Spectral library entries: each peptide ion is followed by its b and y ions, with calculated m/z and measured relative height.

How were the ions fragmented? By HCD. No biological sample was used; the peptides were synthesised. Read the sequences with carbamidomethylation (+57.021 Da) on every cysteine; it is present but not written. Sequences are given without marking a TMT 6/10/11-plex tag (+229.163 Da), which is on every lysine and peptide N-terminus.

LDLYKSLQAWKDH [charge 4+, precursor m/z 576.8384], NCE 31
[156.077, 3572] <y1>|[271.104, 2142] <y2>|[314.684, 1428] <y3^2>|[407.724, 2142] <y4^2>|[443.243, 1428] <y5^2>|[458.281, 1428] <b2>|[546.347, 2142] <b5^2>|[571.365, 714] <b3>|
[589.863, 3572] <b6^2>|[616.357, 1428] <y11^3>|[628.362, 2142] <y3>|[646.405, 2142] <b7^2>|[678.750, 3572] <b11^3>|[710.434, 3572] <b8^2>|[717.092, 10000] <b12^3>|[745.953, 2856] <b9^2>|
[814.441, 714] <y4>|[885.478, 1428] <y5>

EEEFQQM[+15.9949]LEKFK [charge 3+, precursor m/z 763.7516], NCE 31
[359.213, 5000] <b1>|[376.276, 10000] <y1>|[440.805, 10000] <y3^2>|[488.255, 5000] <b2>|[523.344, 5000] <y2>|[561.868, 5000] <y5^2>|[617.298, 10000] <b3>|[892.425, 5000] <b5>

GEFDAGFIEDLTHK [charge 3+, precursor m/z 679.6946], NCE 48
[257.171, 4900] <y2^2>|[287.192, 1200] <b1>|[307.695, 800] <y3^2>|[376.276, 10000] <y1>|[416.234, 3401] <b2>|[513.335, 3301] <y2>|[563.303, 1200] <b3>|[614.382, 1300] <y3>|
[678.330, 7998] <b4>|[727.466, 300] <y4>|[749.367, 2300] <b5>|[806.388, 6499] <b6>|[842.493, 300] <y5>|[953.457, 1600] <b7>|[971.536, 200] <y6>|[1066.541, 100] <b8>|
[1310.610, 200] <b10>